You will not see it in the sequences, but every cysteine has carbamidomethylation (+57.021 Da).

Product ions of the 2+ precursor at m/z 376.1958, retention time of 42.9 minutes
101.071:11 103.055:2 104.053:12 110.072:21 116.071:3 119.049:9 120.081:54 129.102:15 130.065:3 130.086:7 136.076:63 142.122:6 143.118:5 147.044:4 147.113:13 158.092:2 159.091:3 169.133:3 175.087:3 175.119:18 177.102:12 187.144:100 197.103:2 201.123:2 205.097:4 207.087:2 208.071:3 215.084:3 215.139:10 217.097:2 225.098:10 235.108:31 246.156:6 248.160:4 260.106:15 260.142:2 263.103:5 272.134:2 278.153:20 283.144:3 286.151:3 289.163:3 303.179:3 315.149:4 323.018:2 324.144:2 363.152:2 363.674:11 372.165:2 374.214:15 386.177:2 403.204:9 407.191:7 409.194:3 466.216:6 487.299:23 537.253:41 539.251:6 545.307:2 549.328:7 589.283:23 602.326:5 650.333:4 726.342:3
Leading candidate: TIAGMMK (high, 99%)
PTMs: none
Chemical formula: C31H58N8O9S2
Error: +0.3 ppm
Matched intensity: 37%
Order not shown by the fragments: none
Annotated peaks:
187.144 a2
537.253 y5
278.153 y2
129.102 y1-H2O
260.106 int(AGM)
147.113 y1
104.053 imm M
225.098 y4-NH3++
215.139 b2
130.086 y1-NH3
466.216 y4
650.333 y6
409.194 y3
260.142 y2-H2O

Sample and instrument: The digesting enzyme was trypsin. Note that the data were acquired on Q Exactive HF with HCD fragmentation.